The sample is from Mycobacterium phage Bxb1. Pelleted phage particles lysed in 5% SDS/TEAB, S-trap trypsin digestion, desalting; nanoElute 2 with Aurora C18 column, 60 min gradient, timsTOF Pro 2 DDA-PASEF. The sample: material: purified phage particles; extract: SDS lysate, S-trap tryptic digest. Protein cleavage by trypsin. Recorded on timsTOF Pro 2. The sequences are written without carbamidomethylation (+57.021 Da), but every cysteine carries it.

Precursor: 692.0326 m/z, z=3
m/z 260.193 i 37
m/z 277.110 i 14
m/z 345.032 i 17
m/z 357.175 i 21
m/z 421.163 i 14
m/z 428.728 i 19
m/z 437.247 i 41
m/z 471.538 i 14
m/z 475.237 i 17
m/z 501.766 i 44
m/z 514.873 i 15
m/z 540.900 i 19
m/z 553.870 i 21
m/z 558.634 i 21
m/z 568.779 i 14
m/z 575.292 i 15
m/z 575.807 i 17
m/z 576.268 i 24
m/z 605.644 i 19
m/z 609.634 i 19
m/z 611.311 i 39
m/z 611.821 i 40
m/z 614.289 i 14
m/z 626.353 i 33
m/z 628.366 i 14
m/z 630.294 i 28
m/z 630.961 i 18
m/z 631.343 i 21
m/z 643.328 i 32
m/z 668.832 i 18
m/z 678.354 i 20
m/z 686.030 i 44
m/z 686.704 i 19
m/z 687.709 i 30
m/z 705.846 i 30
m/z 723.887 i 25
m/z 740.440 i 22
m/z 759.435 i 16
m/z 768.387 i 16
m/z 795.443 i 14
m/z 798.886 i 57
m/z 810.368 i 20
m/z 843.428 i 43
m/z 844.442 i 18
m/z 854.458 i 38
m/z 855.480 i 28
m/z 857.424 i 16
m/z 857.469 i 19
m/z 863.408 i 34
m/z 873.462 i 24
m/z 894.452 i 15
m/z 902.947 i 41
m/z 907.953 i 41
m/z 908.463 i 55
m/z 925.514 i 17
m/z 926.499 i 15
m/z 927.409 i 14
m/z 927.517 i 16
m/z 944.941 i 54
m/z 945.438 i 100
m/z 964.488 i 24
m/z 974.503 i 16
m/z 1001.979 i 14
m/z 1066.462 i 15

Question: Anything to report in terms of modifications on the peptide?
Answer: No, there is none to report.

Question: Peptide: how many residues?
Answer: Peptide length = 17 residues.

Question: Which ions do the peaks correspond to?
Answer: y_2 (260.193), internal DQL (357.175), y_7-17^2 (428.728), y_7^2 (437.247), y_8^2 (501.766), y_9^2 (575.292), b_5 (626.353), y_5 (631.343), precursor-18^3 (686.030), y_6 (759.435), b_14^2 (843.428), b_7 (854.458), y_7-18 (855.480), y_7 (873.462), y_15-17^2 (894.452), y_15^2 (902.947), b_15^2 (907.953), b_8-17 (908.463), b_8 (925.514), b_16^2 (964.488)

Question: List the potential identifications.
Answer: LRDQLLDAFENKQNELK 99%

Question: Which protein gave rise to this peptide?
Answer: Portal protein (11, Q9B0B0), residues 12 to 28.

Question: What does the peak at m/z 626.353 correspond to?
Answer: Ion: b_5. m/z: 626.353. Corresponds to the first 5 residues (LRDQL), charge 1+.

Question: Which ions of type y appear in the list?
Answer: y2, y5, y6, y7, y8, y9 and y15.

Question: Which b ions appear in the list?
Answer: b5, b7, b8, b14, b15 and b16.